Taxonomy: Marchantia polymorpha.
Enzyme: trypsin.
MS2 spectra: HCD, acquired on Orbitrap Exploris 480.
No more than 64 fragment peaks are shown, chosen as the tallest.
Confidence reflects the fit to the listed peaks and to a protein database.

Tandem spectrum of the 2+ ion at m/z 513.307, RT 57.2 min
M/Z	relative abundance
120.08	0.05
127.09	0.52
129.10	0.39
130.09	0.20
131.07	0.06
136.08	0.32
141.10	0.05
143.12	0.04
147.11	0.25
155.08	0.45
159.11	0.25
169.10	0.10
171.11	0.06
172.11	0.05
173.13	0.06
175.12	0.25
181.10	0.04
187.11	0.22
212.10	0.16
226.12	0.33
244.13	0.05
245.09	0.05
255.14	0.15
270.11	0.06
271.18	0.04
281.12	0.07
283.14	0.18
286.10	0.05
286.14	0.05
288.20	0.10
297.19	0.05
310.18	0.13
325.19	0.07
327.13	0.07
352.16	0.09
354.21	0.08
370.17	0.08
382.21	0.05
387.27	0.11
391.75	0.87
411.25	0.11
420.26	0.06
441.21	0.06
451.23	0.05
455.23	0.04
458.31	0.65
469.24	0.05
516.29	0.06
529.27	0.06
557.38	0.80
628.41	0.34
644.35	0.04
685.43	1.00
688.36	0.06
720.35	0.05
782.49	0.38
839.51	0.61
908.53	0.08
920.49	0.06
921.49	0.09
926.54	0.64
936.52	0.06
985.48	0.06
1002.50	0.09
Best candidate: VSGPGAVAVLR [0.99]
Modifications: none
Molecular formula: C45H80N14O13
Explained intensity: 72%
Taxon: Marchantia polymorpha
Stretches of unproven order: none
Annotated peaks:
175.12: y1+
288.20: y2+
387.27: y3+
458.31: y4+
557.38: y5+
628.41: y6+
685.43: y7+
782.49: y8+
391.75: y8++
839.51: y9+
420.26: y9++
926.54: y10+
187.11: b2+
244.13: b3+
469.24: b6+
271.18: y2-NH3+
908.53: y10-H2O+
169.10: b2-H2O+
226.12: b3-H2O+
451.23: b6-H2O+
159.11: a2+
127.09: GP-CO internal
143.12: AV-CO internal
155.08: GP internal
171.11: AV internal
212.10: GPG internal
283.14: GPGA internal
325.19: PGAV internal